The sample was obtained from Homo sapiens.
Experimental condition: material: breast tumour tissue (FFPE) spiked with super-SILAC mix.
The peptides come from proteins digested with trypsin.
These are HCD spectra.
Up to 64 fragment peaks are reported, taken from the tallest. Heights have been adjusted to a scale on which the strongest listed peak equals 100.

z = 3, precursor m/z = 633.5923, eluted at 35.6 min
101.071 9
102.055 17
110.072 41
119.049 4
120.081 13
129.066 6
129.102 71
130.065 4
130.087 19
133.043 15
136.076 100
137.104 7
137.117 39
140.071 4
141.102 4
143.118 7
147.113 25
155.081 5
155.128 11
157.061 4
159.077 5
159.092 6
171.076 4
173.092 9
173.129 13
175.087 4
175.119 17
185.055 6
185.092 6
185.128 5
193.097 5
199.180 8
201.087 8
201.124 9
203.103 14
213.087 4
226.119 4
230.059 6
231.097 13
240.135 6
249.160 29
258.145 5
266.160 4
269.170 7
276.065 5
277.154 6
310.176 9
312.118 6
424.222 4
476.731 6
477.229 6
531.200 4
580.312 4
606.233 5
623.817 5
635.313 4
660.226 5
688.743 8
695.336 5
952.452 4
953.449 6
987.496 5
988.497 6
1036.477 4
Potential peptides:
1) C[Carbamidomethyl]DSSRWC[Carbamidomethyl]HDN[Deamidated]GVNYK, probability 99%
PTMs: carbamidomethylation on C1, carbamidomethylation on C7 and deamidation on N10 | Chemical formula: C77H111N25O28S2 | Calculated monoisotopic mass: 1897.7472 Da | Precursor mass error: +4.2 ppm | Explained intensity: 45% | Backbone bonds with an ion: 8 of 14 | Protein: Fibronectin (FN1, P02751) | Residues: 2336-2350 | Species: Homo sapiens
Labelled peaks: 110.072 [imm. H], 129.102 [y1-H2O], 130.087 [y1-NH3], 133.043 [a1], 136.076 [imm. Y], 147.113 [y1], 159.092 [imm. W], 276.065 [b2], 310.176 [y2], 424.222 [y3], 580.312 [y5], 606.233 [b5], 660.226 [b10++], 688.743 [b11++], 695.336 [y6]